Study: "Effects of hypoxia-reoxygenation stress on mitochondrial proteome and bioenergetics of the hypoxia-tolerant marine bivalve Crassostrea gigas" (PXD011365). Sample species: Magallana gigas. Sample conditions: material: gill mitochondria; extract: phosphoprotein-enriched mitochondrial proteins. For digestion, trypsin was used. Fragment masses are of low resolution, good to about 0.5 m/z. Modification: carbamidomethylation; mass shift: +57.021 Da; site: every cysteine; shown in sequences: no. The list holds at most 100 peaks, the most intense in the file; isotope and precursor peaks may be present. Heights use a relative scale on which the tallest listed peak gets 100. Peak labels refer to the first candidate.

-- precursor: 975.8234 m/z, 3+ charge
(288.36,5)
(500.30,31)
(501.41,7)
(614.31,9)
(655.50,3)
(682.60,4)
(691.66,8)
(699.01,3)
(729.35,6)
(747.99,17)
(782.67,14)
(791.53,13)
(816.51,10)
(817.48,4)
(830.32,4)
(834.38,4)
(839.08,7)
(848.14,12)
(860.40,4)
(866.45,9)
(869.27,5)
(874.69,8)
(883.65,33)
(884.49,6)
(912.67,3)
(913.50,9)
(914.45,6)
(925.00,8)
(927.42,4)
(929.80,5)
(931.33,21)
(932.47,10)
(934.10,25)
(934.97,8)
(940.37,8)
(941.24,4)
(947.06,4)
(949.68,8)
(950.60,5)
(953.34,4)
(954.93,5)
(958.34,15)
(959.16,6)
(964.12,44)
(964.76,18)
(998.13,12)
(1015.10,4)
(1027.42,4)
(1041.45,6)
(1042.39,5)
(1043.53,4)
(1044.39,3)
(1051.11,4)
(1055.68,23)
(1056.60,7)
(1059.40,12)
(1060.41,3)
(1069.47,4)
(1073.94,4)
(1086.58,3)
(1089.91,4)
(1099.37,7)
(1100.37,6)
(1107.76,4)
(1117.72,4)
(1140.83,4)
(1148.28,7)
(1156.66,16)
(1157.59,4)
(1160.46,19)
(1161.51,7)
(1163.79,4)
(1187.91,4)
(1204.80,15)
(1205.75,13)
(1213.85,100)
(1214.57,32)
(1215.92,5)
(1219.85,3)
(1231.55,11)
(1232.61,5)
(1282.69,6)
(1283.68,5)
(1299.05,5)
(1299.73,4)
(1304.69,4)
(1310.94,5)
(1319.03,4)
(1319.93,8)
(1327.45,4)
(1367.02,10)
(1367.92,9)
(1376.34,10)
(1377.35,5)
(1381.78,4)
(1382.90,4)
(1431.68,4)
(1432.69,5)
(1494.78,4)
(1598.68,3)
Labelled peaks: y4+ (500.30) | y5+ (614.31) | y6+ (729.35) | y7+ (816.51) | y8+ (931.33) | y9+ (1059.40) | y10+ (1160.46) | y11+ (1231.55) | y13+ (1431.68) | b8+ (927.42) | b11+ (1282.69) | b12+ (1381.78) | b12++ (691.66) | b13+ (1494.78) | b13++ (747.99) | b14++ (791.53) | b15++ (848.14) | b16++ (883.65) | b17++ (934.10) | b18++ (998.13) | b19++ (1055.68) | b21++ (1156.66) | b22++ (1213.85) | y9-H2O+ (1041.45) | y11-NH3+ (1214.57) | b14-H2O++ (782.67) | b22-H2O++ (1204.80) | b25++ or y25-H2O++ (1376.34) | y4+ 13C (501.41) | y7+ 13C (817.48) | y8+ 13C (932.47) | y9+ 13C (1060.41) | y10+ 13C (1161.51) | y11+ 13C (1232.61) | b11+ 13C (1283.68)
Top candidate: RPTDTQDLVQQVLSLATQDSDNPDLR
Estimated probability: 0.99
Molecular formula: C121H201N37O47
Monoisotopic mass: 2924.4476 Da
Precursor mass error: +0.3 ppm
Explained intensity: 56%
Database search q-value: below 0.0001